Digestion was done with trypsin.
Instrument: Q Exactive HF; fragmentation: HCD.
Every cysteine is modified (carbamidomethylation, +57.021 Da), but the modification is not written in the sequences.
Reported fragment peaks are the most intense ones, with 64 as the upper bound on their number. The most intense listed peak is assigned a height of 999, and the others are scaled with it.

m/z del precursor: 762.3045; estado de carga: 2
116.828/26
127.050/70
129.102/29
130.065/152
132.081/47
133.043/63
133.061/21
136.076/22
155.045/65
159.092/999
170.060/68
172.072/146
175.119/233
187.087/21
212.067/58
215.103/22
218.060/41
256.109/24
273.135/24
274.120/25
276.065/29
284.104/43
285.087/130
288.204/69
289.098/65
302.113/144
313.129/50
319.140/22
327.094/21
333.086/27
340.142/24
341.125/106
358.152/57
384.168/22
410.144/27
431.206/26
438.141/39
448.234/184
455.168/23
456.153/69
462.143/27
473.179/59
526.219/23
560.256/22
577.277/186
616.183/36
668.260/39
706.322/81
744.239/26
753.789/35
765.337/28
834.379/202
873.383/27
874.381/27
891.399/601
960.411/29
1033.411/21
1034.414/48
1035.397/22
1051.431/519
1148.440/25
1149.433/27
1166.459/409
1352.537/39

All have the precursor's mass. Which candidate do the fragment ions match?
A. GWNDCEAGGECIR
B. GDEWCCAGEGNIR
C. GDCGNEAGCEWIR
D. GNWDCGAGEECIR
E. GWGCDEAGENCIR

Option D. The b and y ion matches total 10 for A, 2 for B, 4 for C, 14 for D and 3 for E.

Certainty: 0.99
Ion assignments:
133.043: immonium C(cam)
155.045: b2-NH3+
159.092: immonium W
172.072: b2+
175.119: y1+
218.060: internal CG
274.120: internal CI
276.065: internal DC
288.204: y2+
289.098: internal CGA
302.113: internal WD
333.086: internal DCG
340.142: b3-H2O+
341.125: b3-NH3+
358.152: b3+
431.206: y3-NH3+
448.234: y3+
455.168: b4-H2O+
456.153: b4-NH3+
462.143: internal WDC
473.179: b4+
526.219: y9++
560.256: y4-NH3+
577.277: y4+
616.183: b5-NH3+
668.260: y11-NH3++
706.322: y5+
744.239: b7-NH3+
753.789: precursor-NH3++
834.379: y7+
873.383: y8-H2O+
874.381: y8-NH3+
891.399: y8+
1033.411: y9-H2O+
1034.414: y9-NH3+
1051.431: y9+
1148.440: y10-H2O+
1149.433: y10-NH3+
1166.459: y10+
1352.537: y11+